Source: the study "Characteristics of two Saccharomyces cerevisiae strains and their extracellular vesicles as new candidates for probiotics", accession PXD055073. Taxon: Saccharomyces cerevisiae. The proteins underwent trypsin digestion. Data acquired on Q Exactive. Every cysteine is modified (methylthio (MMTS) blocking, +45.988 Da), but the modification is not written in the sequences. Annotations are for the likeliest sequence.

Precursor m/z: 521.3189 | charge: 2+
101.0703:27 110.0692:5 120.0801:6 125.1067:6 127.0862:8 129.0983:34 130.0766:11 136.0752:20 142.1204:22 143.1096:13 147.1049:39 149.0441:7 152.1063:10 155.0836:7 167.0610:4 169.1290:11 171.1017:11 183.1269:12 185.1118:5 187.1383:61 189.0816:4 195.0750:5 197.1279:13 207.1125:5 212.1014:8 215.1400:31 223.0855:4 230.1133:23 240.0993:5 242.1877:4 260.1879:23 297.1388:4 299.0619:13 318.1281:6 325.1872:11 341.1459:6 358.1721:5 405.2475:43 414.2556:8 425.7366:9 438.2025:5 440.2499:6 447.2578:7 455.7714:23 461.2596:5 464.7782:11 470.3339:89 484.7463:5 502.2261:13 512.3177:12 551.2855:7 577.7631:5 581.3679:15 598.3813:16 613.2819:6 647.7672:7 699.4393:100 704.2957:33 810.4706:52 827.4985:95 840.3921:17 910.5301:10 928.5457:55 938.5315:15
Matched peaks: 101.0703 -> imm Q | 197.1279 -> b2-H2O | 212.1014 -> int TQ-H2O | 215.1400 -> b2 | 230.1133 -> int TQ | 242.1877 -> y2-H2O | 325.1872 -> b3-H2O | 358.1721 -> int QTQ | 405.2475 -> y7-H2O 2+ | 414.2556 -> y7 2+ | 440.2499 -> int TQPI | 455.7714 -> y8-H2O 2+ | 464.7782 -> y8 2+ | 470.3339 -> y4 | 512.3177 -> prec-H2O 2+ | 581.3679 -> y5-NH3 | 699.4393 -> y6 | 810.4706 -> y7-NH3 | 827.4985 -> y7 | 910.5301 -> y8-H2O | 928.5457 -> y8
Candidate peptides:
  LTQTQPILK | 0.99
Modifications: none
Monoisotopic mass: 1040.6230 Da
Explained intensity: 55%
Cleavages seen: 4 of 8
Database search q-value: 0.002
From protein: Protein EGT2 (EGT2, P42835)
Taxon: Saccharomyces cerevisiae
Peptide ends: one end was not made by the enzyme